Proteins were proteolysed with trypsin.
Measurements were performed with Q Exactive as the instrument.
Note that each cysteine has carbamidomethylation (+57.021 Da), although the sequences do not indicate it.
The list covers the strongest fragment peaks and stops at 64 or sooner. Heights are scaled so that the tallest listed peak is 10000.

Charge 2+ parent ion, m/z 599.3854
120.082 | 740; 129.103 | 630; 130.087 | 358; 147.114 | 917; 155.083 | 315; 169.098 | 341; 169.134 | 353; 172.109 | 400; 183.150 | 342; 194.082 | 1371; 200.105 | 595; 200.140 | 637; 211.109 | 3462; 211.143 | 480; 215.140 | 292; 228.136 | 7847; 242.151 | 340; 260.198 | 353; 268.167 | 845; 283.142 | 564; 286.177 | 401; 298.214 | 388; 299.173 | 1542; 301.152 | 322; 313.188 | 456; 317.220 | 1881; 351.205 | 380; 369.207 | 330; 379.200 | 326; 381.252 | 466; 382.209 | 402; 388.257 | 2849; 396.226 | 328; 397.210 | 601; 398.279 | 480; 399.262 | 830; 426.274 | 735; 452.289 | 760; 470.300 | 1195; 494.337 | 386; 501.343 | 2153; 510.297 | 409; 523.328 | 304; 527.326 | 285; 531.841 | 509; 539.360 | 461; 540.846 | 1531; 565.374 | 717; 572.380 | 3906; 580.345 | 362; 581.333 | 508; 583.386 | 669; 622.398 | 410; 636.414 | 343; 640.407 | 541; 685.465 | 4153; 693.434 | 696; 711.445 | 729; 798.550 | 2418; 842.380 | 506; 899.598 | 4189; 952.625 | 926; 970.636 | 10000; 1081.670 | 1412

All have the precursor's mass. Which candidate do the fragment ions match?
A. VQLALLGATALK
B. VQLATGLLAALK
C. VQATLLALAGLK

Result: C, VQATLLALAGLK. Matched b and y ions stand at 4 for A, 5 for B and 12 for C.

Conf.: 99%
Interpreted peaks: 129.10 is y(1)-H2O+, 130.09 is y(1)-NH3+, 147.11 is y(1)+, 172.11 is QA-CO internal, 200.11 is QA internal, 200.14 is a(2)+, 211.11 is b(2)-NH3+, 215.14 is TL internal, 228.14 is b(2)+, 242.15 is LAG internal, 260.20 is y(2)+, 268.17 is ATL-H2O internal, 283.14 is QAT-H2O internal, 286.18 is ATL internal, 298.21 is LLA internal, 299.17 is b(3)+, 301.15 is QAT internal, 313.19 is ALAG internal, 317.22 is y(3)+, 382.21 is b(4)-H2O+, 388.26 is y(4)+, 399.26 is ATLL internal, 501.34 is y(5)+, 540.85 is y(11)-H2O++, 572.38 is y(6)+, 685.47 is y(7)+, 798.55 is y(8)+, 899.60 is y(9)+, 952.63 is y(10)-H2O+, 970.64 is y(10)+, 1081.67 is y(11)-NH3+